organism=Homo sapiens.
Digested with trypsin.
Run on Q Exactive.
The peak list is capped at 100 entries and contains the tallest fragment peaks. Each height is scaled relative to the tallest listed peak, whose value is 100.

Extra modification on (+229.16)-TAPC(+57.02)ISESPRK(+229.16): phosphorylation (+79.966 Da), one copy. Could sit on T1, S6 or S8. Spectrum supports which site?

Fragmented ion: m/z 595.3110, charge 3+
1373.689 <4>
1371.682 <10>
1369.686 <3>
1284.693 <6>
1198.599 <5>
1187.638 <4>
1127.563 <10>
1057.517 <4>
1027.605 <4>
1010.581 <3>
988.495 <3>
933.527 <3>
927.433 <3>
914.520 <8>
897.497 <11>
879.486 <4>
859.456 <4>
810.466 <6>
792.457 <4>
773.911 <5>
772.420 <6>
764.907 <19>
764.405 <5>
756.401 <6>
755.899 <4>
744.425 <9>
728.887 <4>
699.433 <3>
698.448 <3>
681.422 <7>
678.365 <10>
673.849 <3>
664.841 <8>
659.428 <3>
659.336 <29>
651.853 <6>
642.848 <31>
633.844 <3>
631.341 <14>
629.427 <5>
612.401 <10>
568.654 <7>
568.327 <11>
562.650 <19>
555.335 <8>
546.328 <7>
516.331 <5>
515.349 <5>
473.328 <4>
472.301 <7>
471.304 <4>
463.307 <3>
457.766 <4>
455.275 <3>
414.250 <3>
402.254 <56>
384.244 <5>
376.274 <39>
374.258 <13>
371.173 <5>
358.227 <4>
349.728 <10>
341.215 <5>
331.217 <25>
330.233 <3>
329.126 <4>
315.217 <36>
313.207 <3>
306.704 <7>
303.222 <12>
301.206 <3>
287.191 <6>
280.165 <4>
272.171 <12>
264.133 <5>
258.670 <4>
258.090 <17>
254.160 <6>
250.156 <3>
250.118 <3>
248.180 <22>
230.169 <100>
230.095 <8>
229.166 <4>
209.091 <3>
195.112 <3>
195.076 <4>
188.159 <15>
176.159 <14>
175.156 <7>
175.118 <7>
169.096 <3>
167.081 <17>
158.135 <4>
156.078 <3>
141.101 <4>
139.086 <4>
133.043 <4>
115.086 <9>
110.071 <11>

There is a fit between b6 at 859.456 and b7 at 988.495 and S8, and none between b6 at 859.456 and b7 at 988.495 and S6. A fit to b1 at 331.217, b2 at 402.254 and b4 at 659.336 is obtained with S8 and not with T1. S8 is the modified position, so the peptide reads (+229.16)-TAPC(+57.02)ISES(+79.97)PRK(+229.16).

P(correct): 99%
Fragment annotation: 376.274 = y1 | 629.427 = y3 | 315.217 = y3++ | 331.217 = b1 | 402.254 = b2 | 659.336 = b4 | 772.420 = b5 | 859.456 = b6 | 988.495 = b7 | 515.349 = y2-NH3 | 612.401 = y3-NH3 | 306.704 = y3-NH3++ | 698.448 = y4-H3PO4 | 349.728 = y4-H3PO4++ | 414.250 = y5-H3PO4++ | 914.520 = y6-H3PO4 | 457.766 = y6-H3PO4++ | 1027.605 = y7-H3PO4 | 1187.638 = y8-H3PO4 | 1284.693 = y9-H3PO4 | 642.848 = y9-H3PO4++ | 678.365 = y10-H3PO4++ | 384.244 = b2-H2O | 1057.517 = b8-H3PO4 | 303.222 = a1 | 374.258 = a2 | 631.341 = a4 | 744.425 = a5 | 562.650 = prec-H3PO4+++ | 329.126 = internal-APC(+57.02) | 371.173 = internal-PC(+57.02)I | 133.043 = immonium C(cam) | 230.169 = whole tag